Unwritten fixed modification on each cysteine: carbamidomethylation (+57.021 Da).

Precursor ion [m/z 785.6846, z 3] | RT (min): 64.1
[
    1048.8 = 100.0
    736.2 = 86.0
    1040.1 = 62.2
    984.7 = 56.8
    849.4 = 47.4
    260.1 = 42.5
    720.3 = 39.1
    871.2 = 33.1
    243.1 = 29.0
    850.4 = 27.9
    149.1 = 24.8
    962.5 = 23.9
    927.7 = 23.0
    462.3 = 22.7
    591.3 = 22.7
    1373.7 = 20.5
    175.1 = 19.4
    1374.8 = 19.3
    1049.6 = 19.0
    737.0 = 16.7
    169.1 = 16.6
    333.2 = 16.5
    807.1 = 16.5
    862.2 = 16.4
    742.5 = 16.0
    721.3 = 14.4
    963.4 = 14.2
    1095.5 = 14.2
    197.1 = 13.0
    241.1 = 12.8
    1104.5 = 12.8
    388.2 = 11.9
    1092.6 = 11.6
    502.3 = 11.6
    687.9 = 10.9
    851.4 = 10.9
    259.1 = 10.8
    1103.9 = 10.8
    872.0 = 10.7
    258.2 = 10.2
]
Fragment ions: no assignments
Sequences that fit: unknown
Neutral mass: 2354.032 Da

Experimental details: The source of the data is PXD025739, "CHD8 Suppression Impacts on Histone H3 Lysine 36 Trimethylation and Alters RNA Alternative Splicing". The sample was taken from Homo sapiens. Recorded for this sample: strain: iPSC-derived neural progenitor line GM8330-8; material: nuclear fraction; treatment: CHD8 immunoprecipitation (antibody NB100-60418, C-terminal); extract: co-immunoprecipitate, in-gel trypsin digest. The digesting enzyme was trypsin. Measured on Orbitrap Fusion (HCD). Fragment m/z values are accurate only to about 0.5.